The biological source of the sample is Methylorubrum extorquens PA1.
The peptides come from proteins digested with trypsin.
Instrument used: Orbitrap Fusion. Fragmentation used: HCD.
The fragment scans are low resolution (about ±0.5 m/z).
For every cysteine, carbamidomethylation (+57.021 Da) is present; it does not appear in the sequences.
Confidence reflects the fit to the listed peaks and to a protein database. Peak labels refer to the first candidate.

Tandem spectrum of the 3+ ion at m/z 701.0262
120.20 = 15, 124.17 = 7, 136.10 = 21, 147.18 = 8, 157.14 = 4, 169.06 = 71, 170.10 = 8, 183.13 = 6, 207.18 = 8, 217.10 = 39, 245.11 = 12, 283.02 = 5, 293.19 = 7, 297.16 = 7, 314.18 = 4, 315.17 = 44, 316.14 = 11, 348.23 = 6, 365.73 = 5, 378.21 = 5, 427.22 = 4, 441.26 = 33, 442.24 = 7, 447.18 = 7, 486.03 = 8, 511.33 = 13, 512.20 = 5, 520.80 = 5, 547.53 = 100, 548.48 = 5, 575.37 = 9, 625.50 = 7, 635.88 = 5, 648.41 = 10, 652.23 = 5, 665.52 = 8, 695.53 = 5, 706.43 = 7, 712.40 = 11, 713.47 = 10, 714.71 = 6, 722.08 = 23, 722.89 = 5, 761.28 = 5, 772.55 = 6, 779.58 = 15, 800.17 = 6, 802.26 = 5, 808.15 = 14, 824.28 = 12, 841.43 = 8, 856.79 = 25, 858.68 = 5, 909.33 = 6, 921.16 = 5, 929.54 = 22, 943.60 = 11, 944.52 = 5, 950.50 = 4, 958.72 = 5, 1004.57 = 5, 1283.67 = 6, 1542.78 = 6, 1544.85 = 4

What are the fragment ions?
mz,ion
120.20,imm(F)
136.10,imm(Y)
147.18,y1+
217.10,a2+
245.11,b2+
314.18,a3+
315.17,y3+
511.33,y5+
512.20,y5+ iso1
625.50,y6+
712.40,y7+
824.28,y14++ or y8-NH3+
841.43,y8+
950.50,b8+
1004.57,y9+

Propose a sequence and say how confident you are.
1. LMPLHVQMFYESNPVPAK (confidence 99%)

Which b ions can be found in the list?
b2 and b8.

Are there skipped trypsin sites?
It has none.